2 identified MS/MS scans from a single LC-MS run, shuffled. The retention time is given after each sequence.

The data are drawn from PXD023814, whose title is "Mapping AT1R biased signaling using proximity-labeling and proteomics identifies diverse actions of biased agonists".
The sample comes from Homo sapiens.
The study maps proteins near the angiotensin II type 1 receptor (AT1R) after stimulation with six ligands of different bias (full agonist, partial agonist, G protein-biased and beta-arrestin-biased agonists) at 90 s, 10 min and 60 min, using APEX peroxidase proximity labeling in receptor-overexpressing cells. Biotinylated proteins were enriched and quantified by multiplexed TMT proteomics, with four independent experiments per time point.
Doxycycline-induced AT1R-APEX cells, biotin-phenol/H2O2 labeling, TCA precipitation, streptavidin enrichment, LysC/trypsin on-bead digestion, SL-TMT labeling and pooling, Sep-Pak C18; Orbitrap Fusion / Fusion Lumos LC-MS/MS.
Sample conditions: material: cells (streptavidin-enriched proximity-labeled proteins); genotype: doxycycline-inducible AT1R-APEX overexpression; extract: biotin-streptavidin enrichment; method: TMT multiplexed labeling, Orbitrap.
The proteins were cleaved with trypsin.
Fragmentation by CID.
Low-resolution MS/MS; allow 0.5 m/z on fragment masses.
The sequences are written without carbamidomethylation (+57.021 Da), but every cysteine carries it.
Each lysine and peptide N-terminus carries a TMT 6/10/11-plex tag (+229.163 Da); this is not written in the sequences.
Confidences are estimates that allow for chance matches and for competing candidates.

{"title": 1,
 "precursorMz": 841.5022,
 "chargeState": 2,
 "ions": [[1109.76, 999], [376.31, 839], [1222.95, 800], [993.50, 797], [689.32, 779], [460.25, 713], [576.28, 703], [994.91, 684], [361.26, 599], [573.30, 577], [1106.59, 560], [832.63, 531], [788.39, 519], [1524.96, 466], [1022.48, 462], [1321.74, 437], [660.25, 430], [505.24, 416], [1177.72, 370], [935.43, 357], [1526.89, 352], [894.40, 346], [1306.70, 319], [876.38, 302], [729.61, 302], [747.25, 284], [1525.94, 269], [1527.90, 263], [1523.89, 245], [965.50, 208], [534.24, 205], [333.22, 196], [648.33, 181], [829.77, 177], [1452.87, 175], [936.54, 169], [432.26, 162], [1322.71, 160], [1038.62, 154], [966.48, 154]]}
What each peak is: 376.31 y1 | 505.24 y2 | 576.28 y3 | 689.32 y4 | 788.39 y5 | 935.43 y6 | 1022.48 y7 | 1109.76 y8 | 1222.95 y9 | 1321.74 y10 | 361.26 b1 | 460.25 b2 | 573.30 b3 | 660.25 b4 | 747.25 b5 | 894.40 b6 | 993.50 b7 | 1106.59 b8 | 1177.72 b9 | 1306.70 b10 | 876.38 b6-18 | 333.22 a1 | 432.26 a2 | 965.50 a7 | 832.63 p-18(2+) | 936.54 y6 iso1 | 1322.71 y10 iso1
Top hit: MVLSSFVLAEK 99%
RT (min): 77.6

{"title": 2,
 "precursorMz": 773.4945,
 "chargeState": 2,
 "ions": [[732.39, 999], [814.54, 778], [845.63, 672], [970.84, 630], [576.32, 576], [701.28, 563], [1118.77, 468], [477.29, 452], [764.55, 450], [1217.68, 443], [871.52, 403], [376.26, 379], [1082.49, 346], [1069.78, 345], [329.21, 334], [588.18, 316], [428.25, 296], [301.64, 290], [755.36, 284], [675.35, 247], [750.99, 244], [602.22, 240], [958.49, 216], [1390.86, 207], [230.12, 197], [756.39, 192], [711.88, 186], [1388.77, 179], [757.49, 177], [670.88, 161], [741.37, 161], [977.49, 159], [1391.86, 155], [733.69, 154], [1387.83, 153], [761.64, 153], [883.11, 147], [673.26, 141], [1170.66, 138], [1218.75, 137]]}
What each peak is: 376.26 y1 | 477.29 y2 | 576.32 y3 | 675.35 y4 | 732.39 y5 | 845.63 y6 | 958.49 y7 | 1118.77 y8 | 1217.68 y9 | 329.21 b1 | 428.25 b2 | 588.18 b3 | 701.28 b4 | 814.54 b5 | 871.52 b6 | 1069.78 b8 | 1170.66 b9 | 673.26 a4 | 764.55 p-18(2+) | 1218.75 y9 iso1
Top hit: VVCLLGVVTK 99%
RT (min): 75.9